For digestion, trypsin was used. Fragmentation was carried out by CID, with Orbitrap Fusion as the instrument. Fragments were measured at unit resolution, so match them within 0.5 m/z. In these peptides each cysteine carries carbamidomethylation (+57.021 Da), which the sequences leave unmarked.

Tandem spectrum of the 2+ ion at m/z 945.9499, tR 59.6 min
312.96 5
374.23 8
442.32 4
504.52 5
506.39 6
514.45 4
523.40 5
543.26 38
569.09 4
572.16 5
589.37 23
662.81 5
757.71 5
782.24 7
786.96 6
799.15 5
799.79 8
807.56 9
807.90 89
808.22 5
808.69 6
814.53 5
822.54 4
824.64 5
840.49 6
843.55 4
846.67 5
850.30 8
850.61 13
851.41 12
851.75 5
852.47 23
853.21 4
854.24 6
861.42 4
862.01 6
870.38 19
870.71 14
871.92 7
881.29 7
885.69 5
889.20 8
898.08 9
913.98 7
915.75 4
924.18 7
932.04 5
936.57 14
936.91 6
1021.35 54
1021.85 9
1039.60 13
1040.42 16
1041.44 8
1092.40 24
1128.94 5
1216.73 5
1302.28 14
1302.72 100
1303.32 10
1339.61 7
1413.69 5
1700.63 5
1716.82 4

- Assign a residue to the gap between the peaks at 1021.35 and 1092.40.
  Between the peaks lies a gap of 71.05, matching alanine (A), for which the residue mass is 71.04.

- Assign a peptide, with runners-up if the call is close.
  YLPSQPIAPAASCSGDTR
Match confidence: high

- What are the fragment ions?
  374.23 (b3) | 572.16 (b5-NH3) | 589.37 (b5) | 782.24 (y7) | 807.90 (y16++) | 852.47 (b8-H2O) | 870.38 (b8) | 1021.35 (y10) | 1092.40 (y11) | 1302.72 (y13) | 1339.61 (b13-NH3) | 1413.69 (y14-NH3) | 1716.82 (b17)

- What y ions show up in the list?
  y7, y10, y11, y13 and y16.